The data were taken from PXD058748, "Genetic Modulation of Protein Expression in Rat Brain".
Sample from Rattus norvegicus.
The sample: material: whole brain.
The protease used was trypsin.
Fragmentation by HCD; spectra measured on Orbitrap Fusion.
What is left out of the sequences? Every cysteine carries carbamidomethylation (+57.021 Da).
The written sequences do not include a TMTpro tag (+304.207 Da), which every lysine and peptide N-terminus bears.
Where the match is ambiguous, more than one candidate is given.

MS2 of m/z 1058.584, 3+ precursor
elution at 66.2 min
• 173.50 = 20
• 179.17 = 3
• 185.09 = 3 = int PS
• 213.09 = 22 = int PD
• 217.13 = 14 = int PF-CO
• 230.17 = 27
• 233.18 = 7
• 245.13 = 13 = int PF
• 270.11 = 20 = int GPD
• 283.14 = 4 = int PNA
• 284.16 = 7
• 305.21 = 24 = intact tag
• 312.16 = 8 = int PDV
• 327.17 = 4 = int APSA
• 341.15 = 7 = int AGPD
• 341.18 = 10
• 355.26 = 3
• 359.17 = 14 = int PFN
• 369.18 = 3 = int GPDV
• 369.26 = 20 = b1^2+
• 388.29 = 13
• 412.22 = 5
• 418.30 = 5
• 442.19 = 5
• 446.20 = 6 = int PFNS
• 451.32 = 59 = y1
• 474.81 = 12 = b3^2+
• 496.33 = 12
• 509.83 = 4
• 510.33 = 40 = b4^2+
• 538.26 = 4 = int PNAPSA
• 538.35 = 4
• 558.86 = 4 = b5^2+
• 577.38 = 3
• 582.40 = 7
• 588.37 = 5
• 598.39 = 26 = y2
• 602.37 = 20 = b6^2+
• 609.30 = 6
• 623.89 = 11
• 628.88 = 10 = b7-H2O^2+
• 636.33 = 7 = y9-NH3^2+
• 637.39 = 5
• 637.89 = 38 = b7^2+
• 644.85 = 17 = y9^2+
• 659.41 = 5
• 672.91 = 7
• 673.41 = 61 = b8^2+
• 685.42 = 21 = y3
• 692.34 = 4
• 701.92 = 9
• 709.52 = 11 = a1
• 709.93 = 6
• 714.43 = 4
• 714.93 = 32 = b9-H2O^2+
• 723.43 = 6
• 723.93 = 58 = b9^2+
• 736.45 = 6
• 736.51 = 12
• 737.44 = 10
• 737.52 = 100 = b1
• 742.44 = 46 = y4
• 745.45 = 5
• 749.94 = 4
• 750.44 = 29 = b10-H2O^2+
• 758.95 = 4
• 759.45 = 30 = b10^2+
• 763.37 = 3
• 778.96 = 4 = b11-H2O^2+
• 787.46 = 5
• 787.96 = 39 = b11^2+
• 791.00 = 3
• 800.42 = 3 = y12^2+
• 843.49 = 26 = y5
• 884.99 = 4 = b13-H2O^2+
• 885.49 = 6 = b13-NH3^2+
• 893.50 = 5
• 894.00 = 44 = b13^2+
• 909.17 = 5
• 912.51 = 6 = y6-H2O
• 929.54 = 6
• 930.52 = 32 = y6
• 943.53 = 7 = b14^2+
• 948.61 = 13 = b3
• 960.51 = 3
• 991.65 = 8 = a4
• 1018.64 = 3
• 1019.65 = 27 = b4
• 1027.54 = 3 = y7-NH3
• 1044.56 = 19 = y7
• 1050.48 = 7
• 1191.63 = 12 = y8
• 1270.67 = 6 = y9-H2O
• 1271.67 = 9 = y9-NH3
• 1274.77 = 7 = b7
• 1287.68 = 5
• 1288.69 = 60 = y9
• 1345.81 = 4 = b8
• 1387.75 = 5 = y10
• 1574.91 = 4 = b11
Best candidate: KPNAPSAATAGPDVPFNSTGSFK
Assignment confidence: 0.99
Chemical formula: C124[13C]21H228N30[15N]6O42
Matched intensity: 80%
Taxon: Rattus norvegicus
Neutral mass: 3172.730 Da